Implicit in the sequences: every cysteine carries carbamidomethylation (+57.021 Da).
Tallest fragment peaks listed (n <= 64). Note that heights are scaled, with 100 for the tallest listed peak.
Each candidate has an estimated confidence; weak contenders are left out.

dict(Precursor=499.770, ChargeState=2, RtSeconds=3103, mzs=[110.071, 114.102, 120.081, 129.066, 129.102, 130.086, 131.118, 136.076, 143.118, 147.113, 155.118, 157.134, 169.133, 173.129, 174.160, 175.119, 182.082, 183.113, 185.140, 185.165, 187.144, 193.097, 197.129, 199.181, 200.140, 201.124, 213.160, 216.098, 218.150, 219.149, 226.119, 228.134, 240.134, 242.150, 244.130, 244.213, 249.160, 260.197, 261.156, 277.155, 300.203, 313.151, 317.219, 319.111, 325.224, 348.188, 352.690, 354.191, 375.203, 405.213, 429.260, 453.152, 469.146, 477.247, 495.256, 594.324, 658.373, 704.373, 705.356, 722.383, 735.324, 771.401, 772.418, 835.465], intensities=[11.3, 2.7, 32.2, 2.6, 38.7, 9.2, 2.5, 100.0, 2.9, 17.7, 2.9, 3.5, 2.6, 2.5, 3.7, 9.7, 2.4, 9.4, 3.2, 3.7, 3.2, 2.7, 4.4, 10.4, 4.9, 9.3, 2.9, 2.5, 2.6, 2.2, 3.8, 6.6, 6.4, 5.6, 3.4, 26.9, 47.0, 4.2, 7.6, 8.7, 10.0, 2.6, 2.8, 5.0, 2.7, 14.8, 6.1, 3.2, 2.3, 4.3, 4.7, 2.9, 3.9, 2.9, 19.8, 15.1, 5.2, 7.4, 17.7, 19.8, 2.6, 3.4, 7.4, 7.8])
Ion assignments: imm(F) 120.081, y1-H2O 129.102, y1-NH3 130.086, imm(Y) 136.076, y1 147.113, internal-QV-CO 200.140, internal-QV 228.134, internal-LQ 242.150, y2-NH3 244.130, a2 249.160, y2 261.156, b2 277.155, y3 348.188, y6-H2O^2 352.690, internal-QVF 375.203, b3 405.213, y4-H2O 477.247, y4 495.256, y5 594.324, y6-H2O 704.373, y6-NH3 705.356, y6 722.383, y7 835.465
Peptide: YLQVFSNK (99%)
Modifications: none; Molecular formula: C47H71N11O13; From protein: Protein SCAI (EHI_186790, C4LVP6); Protein positions: 417-424; Neutral mass: 997.525 Da; Residues whose order the peaks leave open: none

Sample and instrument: The sample was taken from Entamoeba histolytica HM-1:IMSS. Conditions of this sample: strain: HM-1:IMSS; material: trophozoites; genotype: HA-EhRacM overexpression; treatment: DSP crosslinking; medium: BIS medium; extract: anti-HA co-immunoprecipitation eluate. For digestion, trypsin was used. Spectrometer: Orbitrap Fusion Lumos.